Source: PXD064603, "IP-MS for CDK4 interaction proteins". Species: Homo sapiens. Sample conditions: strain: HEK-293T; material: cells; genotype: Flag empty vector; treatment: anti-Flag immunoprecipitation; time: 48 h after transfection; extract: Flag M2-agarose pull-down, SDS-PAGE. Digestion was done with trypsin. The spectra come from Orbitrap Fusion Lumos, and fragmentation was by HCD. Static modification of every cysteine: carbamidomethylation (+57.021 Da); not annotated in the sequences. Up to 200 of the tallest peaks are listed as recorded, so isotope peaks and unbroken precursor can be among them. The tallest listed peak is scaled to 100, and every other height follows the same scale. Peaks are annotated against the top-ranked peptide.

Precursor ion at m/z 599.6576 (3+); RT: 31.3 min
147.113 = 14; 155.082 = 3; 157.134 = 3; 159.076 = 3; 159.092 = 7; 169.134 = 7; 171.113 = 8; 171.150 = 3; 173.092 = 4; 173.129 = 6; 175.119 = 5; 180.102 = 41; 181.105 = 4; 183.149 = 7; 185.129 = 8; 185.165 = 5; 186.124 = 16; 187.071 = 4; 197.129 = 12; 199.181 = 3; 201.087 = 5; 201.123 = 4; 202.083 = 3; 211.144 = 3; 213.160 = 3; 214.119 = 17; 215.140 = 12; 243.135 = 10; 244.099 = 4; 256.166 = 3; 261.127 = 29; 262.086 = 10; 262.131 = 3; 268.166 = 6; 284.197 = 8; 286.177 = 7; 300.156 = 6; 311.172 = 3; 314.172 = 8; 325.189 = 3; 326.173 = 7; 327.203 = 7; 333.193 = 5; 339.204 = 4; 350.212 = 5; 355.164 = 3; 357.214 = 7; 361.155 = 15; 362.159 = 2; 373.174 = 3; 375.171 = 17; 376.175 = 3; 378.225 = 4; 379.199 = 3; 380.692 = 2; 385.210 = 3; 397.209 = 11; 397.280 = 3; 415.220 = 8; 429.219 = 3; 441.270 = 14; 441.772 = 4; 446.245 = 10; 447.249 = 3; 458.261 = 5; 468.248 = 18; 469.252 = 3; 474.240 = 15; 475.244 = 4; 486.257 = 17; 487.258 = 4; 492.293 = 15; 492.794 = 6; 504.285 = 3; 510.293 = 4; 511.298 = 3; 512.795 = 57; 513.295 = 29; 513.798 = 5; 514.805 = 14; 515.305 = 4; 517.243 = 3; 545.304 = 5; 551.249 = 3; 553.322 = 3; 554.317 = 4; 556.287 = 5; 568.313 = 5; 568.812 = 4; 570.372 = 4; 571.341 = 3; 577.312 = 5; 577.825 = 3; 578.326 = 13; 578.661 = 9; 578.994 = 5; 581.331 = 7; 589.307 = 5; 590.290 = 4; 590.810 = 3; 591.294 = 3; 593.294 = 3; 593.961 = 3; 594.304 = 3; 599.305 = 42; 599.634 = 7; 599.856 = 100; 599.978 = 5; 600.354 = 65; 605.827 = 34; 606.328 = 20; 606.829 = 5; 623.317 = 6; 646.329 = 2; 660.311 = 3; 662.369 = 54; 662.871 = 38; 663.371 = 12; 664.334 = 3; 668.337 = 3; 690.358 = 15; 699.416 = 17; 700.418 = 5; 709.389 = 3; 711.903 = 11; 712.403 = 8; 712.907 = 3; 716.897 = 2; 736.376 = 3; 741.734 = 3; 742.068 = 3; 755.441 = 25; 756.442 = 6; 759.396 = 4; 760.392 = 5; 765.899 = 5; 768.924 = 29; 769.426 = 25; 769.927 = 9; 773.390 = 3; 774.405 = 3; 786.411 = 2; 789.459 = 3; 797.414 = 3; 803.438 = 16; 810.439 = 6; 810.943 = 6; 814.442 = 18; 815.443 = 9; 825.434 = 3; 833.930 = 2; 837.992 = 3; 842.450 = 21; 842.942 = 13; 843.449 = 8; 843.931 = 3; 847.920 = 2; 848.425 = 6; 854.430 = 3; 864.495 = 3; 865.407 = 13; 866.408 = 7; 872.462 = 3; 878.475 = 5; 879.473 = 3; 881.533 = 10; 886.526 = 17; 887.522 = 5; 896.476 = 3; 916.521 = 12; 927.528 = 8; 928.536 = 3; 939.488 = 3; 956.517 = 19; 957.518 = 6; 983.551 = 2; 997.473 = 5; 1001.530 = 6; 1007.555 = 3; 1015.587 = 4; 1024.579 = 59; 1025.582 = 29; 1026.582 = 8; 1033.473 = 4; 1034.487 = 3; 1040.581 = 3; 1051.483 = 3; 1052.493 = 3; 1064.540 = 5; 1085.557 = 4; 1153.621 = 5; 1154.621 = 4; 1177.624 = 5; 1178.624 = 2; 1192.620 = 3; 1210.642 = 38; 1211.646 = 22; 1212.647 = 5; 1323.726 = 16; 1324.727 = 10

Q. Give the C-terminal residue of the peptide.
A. K, lysine.

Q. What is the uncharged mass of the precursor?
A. The expression (m/z − 1.00728) × 3 evaluates to 1795.951 Da.

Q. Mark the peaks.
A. 147.113 (y_1 +K), 570.372 (y_5), 699.416 (y_6 +E), 350.212 (y_6++), 814.442 (y_7 +D), 927.528 (y_8 +I), 1024.579 (y_9 +P), 512.795 (y_9++), 1153.621 (y_10 +E), 577.312 (y_10++), 1210.642 (y_11 +G), 605.827 (y_11++), 1323.726 (y_12 +I), 662.369 (y_12++), 711.903 (y_13++ +V), 768.924 (y_14++ +N), 842.450 (y_15++ +M[Oxidation]), 261.127 (b_2 +IM[Oxidation]), 375.171 (b_3 +N), 474.240 (b_4 +V), 773.390 (b_7 +IGE), 797.414 (y_7-NH3), 1007.555 (y_9-NH3), 504.285 (y_9-NH3++), 568.313 (y_10-H2O++), 810.439 (y_15-CH4SO++), 833.930 (y_15-NH3++), 197.129 (b_2-CH4SO), 311.172 (b_3-CH4SO), 709.389 (b_7-CH4SO), 446.245 (a_4), 578.326 (precursor-CH4SO+++), 155.082 (int(GP)), 159.076 (int(GE-CO)), 171.113 (int(IG)), 183.149 (int(PI-CO)), 185.165 (int(VI-CO)), 186.124 (int(NV-CO)), 187.071 (int(GE)), 211.144 (int(PI)), 213.160 (int(VI)), 214.119 (int(NV)), 262.086 (int(M[Oxidation]N)), 268.166 (int(GPI)), 300.156 (int(IGE)), 326.173 (int(PID)), 327.203 (int(NVI)), 361.155 (int(M[Oxidation]NV)), 397.209 (int(IGEP)), 668.337 (int(PIDERG)), 262.131 (b_2 13C), 362.159 (int(M[Oxidation]NV) 13C), 376.175 (b_3 13C), 447.249 (a_4 13C), 475.244 (b_4 13C), 513.295 (y_9++ 13C), 513.798 (y_9++ 13C2), 568.812 (y_10-H2O++ 13C), 578.661 (precursor-CH4SO+++ 13C), 578.994 (precursor-CH4SO+++ 13C2), 606.328 (y_11++ 13C), 606.829 (y_11++ 13C2), 662.871 (y_12++ 13C), 663.371 (y_12++ 13C2), 700.418 (y_6 13C), 712.403 (y_13++ 13C), 712.907 (y_13++ 13C2), 769.426 (y_14++ 13C), 769.927 (y_14++ 13C2), 810.943 (y_15-CH4SO++ 13C), 815.443 (y_7 13C), 928.536 (y_8 13C), 1025.582 (y_9 13C), 1026.582 (y_9 13C2), 1154.621 (y_10 13C), 1211.646 (y_11 13C), 1212.647 (y_11 13C2), 1324.727 (y_12 13C)

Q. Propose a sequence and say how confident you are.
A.
#1 IM[Oxidation]NVIGEPIDERGPIK: 0.99